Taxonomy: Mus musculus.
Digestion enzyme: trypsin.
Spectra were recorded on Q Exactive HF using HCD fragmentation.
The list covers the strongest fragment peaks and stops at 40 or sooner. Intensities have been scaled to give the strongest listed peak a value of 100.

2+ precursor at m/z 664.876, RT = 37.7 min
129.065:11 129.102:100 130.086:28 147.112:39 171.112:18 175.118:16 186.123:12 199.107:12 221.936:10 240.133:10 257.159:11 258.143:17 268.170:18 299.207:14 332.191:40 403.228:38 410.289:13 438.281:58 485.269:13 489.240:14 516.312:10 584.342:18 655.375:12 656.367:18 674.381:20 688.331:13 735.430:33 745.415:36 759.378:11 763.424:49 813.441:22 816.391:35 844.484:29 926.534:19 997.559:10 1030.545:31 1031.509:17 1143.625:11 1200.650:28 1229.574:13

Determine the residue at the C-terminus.
K (lysine).

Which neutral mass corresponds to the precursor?
Using (m/z − 1.00728) × 2, the mass is 1327.737 Da.

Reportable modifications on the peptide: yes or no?
No, none.

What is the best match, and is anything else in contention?
KGLGEVAGTIAGQK (99%)

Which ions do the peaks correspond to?
129.065: int AG
129.102: y(1)-18
130.086: y(1)-17
147.112: y(1)
171.112: int GL
186.123: b(2)
257.159: y(2)-18
258.143: y(2)-17
299.207: b(3)
332.191: y(3)
403.228: y(4)
485.269: b(5)
516.312: y(5)
584.342: b(6)
655.375: b(7)
656.367: parent-17(2+)
674.381: y(7)
745.415: y(8)
813.441: b(9)
844.484: y(9)
926.534: b(10)
997.559: b(11)
1030.545: y(11)
1143.625: y(12)
1200.650: y(13)

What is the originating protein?
N(6)-adenosine-methyltransferase catalytic subunit METTL3 (Mettl3, Q8C3P7), residues 164 to 177.